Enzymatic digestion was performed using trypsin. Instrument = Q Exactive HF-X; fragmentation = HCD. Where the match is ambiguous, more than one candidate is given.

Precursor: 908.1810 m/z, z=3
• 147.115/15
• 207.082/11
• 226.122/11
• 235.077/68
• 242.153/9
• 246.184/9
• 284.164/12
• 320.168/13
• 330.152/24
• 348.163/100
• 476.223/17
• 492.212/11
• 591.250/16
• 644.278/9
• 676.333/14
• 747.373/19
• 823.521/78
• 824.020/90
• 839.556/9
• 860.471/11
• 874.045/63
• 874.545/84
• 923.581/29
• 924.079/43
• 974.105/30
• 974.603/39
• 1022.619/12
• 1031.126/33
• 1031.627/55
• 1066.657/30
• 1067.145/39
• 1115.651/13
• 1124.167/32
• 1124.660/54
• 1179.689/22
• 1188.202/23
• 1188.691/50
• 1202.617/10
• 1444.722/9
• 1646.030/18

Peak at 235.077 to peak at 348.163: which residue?
A gap of 113.086 fits leucine or isoleucine (L/I), residue mass 113.084.

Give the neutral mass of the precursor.
In daltons, 2721.521, from (m/z − 1.00728) × 3.

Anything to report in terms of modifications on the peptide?
Yes. The peptide carries the following: oxidation on M1.

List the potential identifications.
M(+15.99)SIQDANTVTPQQLINIRPVVAAVK (prob. 99%)

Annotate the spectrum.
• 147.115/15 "y1"
• 207.082/11 "a2"
• 226.122/11 "int(PQ)"
• 235.077/68 "b2"
• 242.153/9 "int(IQ)"
• 246.184/9 "y2"
• 284.164/12 "b3-CH4SO"
• 320.168/13 "a3"
• 330.152/24 "b3-H2O"
• 348.163/100 "b3"
• 476.223/17 "b4"
• 492.212/11 "?"
• 591.250/16 "b5"
• 644.278/9 "b6-H2O"
• 676.333/14 "?"
• 747.373/19 "?"
• 823.521/78 "y15^2+"
• 824.020/90 "y15^2+ isotope"
• 839.556/9 "y8"
• 860.471/11 "?"
• 874.045/63 "y16^2+"
• 874.545/84 "y16^2+ isotope"
• 923.581/29 "y17^2+"
• 924.079/43 "y17^2+ isotope"
• 974.105/30 "y18^2+"
• 974.603/39 "y18^2+ isotope"
• 1022.619/12 "y19-NH3^2+"
• 1031.126/33 "y19^2+"
• 1031.627/55 "y19^2+ isotope"
• 1066.657/30 "?"
• 1067.145/39 "?"
• 1115.651/13 "y21-NH3^2+"
• 1124.167/32 "y21^2+"
• 1124.660/54 "y21^2+ isotope"
• 1179.689/22 "?"
• 1188.202/23 "?"
• 1188.691/50 "?"
• 1202.617/10 "?"
• 1444.722/9 "?"
• 1646.030/18 "y15"

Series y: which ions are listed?
y1, y2, y8, y15, y16, y17, y18, y19 and y21.

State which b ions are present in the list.
b2, b3, b4 and b5.

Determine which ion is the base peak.
What appears at m/z 348.163 is b3, namely the first 3 residues (MSI), charge 1+.